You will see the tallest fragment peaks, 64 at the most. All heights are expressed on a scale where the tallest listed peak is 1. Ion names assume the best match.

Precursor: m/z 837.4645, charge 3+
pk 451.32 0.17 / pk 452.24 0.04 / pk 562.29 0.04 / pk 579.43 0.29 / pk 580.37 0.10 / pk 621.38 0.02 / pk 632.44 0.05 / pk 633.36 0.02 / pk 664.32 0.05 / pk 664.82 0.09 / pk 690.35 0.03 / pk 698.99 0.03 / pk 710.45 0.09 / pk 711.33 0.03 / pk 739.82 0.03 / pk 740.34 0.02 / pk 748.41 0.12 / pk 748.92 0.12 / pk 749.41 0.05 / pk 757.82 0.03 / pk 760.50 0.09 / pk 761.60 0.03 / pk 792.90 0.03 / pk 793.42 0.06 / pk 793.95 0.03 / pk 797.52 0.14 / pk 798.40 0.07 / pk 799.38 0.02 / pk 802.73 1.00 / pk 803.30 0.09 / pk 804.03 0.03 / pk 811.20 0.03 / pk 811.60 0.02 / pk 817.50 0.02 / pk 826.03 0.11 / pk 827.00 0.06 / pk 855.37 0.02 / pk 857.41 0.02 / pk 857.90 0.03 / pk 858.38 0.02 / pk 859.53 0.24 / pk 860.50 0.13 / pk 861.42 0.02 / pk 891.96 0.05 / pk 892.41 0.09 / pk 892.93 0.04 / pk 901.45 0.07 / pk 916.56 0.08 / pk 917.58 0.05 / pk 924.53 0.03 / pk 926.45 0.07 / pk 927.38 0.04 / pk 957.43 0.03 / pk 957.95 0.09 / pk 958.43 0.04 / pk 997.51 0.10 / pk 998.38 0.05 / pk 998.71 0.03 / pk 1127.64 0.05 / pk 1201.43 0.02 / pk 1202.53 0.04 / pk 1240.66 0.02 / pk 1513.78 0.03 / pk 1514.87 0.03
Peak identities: 451.32: y1, 452.24: y1 M+1, 579.43: y2, 580.37: y2 M+1, 632.44: b3, 633.36: b3 M+1, 664.82: b11++, 710.45: y3, 711.33: y3 M+1, 748.41: b13-H2O++, 760.50: b5, 761.60: b5 M+1, 797.52: y4, 798.40: y4 M+1, 859.53: b6, 860.50: b6 M+1, 891.96: b16-H2O++, 916.56: b7, 917.58: b7 M+1, 926.45: y5, 927.38: y5 M+1, 957.95: b17-H2O++ or b17-NH3++, 997.51: y6, 998.38: y6 M+1, 1240.66: b10, 1513.78: b13, 1514.87: b13 M+1
Possible sequences:
1) [TMTpro]-DVLGAVGPLNSSVAESMQK[TMTpro], probability 0.99
Modified residues: a TMTpro tag on the N-terminus and a TMTpro tag on K19
Elemental formula: C96[13C]14H186N24[15N]4O35S
Theoretical neutral mass: 2509.3707 Da
Bonds covered: 12 of 18
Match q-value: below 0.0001
From protein: Branched-chain amino acid ABC transporter, amino acid-binding protein (KY5_1964, A0A291Q5U5)
Protein positions: 108-126
Organism: Streptomyces formicae
Residues the ladder does not order: D1-L3, G4-A5, P8-N10, S12-V13

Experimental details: Source organism: Streptomyces formicae. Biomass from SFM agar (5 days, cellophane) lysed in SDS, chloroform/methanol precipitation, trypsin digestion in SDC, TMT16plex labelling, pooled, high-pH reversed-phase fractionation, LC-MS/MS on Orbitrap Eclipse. Recorded for this sample: material: whole-cell biomass; medium: SFM agar; time: 5 days growth. The peptides come from proteins digested with trypsin. Tandem mass spectra were obtained on Orbitrap Eclipse by means of CID fragmentation. Expect fragment mass errors of up to 0.5 m/z.